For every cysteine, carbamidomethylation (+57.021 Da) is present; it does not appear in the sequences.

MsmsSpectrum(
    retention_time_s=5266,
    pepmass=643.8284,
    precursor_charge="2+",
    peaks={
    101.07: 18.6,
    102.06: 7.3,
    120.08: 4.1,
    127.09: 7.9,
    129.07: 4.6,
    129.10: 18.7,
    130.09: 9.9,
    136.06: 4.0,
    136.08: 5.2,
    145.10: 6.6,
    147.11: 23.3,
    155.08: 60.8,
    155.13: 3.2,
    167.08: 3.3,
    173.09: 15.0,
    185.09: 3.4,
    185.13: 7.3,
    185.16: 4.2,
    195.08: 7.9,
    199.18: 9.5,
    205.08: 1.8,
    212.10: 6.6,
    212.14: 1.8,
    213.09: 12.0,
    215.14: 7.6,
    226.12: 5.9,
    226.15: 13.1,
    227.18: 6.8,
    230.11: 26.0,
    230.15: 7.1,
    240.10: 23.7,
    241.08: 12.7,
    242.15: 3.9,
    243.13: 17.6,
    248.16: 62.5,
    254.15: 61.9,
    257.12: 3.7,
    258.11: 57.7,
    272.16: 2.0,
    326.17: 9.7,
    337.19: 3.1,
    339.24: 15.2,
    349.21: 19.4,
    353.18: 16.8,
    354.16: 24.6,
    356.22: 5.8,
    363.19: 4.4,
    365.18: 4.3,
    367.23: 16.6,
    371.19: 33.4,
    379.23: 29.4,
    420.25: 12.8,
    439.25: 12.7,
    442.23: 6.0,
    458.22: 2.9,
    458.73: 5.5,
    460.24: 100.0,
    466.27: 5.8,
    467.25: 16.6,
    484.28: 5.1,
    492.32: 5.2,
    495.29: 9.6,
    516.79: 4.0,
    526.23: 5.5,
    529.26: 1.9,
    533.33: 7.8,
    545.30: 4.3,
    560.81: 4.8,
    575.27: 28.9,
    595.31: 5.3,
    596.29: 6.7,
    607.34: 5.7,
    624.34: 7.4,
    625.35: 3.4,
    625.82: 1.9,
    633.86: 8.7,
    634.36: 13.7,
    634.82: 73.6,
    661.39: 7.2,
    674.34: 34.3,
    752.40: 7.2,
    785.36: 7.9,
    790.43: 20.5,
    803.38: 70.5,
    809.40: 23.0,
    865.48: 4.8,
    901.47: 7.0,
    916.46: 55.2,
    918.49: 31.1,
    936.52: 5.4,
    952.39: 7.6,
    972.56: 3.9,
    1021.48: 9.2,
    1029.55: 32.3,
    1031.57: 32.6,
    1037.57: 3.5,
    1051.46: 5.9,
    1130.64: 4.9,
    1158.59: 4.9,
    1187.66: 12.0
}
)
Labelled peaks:
147.11,y1
248.16,y2
363.19,y3
460.24,y4
575.27,y5
674.34,y6
803.38,y7
916.46,y8
458.73,y8^2+
1029.55,y9
1158.59,y10
258.11,b2
371.19,b3
484.28,b4
129.10,y1-H2O
130.09,y1-NH3
230.15,y2-H2O
442.23,y4-H2O
785.36,y7-H2O
240.10,b2-H2O
241.08,b2-NH3
353.18,b3-H2O
354.16,b3-NH3
466.27,b4-H2O
467.25,b4-NH3
595.31,b5-H2O
596.29,b5-NH3
809.40,b7-H2O
1021.48,b9-H2O
101.07,a1
230.11,a2
634.82,prec-H2O^2+
185.09,internal DP-CO
199.18,internal II-CO
213.09,internal DP
215.14,internal EI-CO
227.18,internal II
243.13,internal EI
356.22,internal EII
102.06,Imm-E
Plausible peptides:
1) QEIIEVDPDTK: 99%
PTMs: none; Formula: C55H91N13O22; Bond coverage: 10 of 10; Protein match: Small ribosomal subunit protein eS17 (RPS17, P08708); Protein's organism: Homo sapiens; Order not shown by the fragments: none
Probably mixed in: PGVLQEQLATTK (2+, m/z 642.86): b2 155.08, b3 254.15, y3 349.21, b4 367.23, y4 420.25, b5 495.29, y5 533.33, b6 624.34, y6 661.39, b7 752.40, y7 790.43, b8 865.48, y8 918.49, b9 936.52, y9 1031.57, b10 1037.57, y10 1130.64, y11 1187.66

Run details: Sample origin: Homo sapiens. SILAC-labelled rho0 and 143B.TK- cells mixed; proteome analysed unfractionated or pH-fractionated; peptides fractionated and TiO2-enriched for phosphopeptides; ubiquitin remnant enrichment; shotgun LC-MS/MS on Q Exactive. Conditions of this sample: material: cells; strain: 143B.TK- and its rho0 derivative (mixed); method: SILAC labelling, Q Exactive; silac mix: rho0 cells versus parental 143B.TK- cells. The technique used to fragment the peptides was HCD.